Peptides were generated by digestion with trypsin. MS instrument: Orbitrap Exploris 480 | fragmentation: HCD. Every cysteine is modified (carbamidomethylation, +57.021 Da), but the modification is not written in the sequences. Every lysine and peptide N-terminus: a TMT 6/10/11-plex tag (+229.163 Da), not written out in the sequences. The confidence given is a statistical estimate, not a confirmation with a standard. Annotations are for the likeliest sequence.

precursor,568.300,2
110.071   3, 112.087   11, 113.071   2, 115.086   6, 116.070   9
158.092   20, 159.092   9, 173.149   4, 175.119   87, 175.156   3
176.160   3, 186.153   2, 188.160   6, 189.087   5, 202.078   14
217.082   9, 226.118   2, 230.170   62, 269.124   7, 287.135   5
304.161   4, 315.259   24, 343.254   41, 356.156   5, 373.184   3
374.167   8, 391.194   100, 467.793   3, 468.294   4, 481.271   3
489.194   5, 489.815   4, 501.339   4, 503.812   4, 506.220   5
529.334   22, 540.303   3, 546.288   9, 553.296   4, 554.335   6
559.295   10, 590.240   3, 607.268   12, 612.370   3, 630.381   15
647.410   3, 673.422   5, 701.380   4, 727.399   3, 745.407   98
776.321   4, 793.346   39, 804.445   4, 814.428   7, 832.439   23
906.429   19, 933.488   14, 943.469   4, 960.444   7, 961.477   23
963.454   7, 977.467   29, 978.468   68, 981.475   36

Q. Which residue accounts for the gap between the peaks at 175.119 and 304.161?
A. The interval measures 129.042 and matches glutamate (E), residue mass 129.043.

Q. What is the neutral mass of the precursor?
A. Computed: 1134.585 Da. Method: (m/z − 1.00728) × 2.

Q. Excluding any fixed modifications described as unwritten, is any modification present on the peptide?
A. None to report.

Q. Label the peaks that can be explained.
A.
R-NH3 immonium: 112.087
y1-NH3: 158.092
W immonium: 159.092
y1: 175.119
TD-CO internal: 189.087
TD internal: 217.082
tag ion: 230.170
y2-NH3: 287.135
y2: 304.161
a1: 315.259
b1: 343.254
y3-H2O: 373.184
y3-NH3: 374.167
y3: 391.194
y4-NH3: 489.194
a2: 501.339
y4: 506.220
b2: 529.334
parent-H2O++: 559.295
y5-NH3: 590.240
y5: 607.268
b3-H2O: 612.370
b3: 630.381
b4-H2O: 727.399
b4: 745.407
y6-NH3: 776.321
y6: 793.346
a5: 804.445
b5-H2O: 814.428
b5: 832.439
a6: 933.488
b6-H2O: 943.469
b6: 961.477

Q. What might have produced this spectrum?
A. LWTDSER
Match confidence: 99%